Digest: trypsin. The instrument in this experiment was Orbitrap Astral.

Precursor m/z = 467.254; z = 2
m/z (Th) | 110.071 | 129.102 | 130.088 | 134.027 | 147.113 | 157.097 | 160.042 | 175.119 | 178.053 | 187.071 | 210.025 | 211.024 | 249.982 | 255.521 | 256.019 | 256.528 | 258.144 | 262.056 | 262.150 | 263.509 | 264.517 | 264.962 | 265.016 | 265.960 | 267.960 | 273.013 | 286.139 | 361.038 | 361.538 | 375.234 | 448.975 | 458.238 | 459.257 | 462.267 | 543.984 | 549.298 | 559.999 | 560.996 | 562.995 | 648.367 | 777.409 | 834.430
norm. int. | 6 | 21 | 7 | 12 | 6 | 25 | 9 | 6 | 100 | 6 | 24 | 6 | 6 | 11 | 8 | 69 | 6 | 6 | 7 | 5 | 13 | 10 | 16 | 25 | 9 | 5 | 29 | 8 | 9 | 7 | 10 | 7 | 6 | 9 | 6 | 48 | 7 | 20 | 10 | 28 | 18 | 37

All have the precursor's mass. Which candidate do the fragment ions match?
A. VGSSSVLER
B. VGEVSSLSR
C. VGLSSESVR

B, i.e. VGEVSSLSR. Matching b and y ions: 4 for A, 10 for B and 4 for C.

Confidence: very high
Labelled peaks: a2 (129.102), b2 (157.097), y1 (175.119), a3 (258.144), y2 (262.150), b3 (286.139), y3 (375.234), y4 (462.267), y5 (549.298), y6 (648.367), y7 (777.409), y8 (834.430)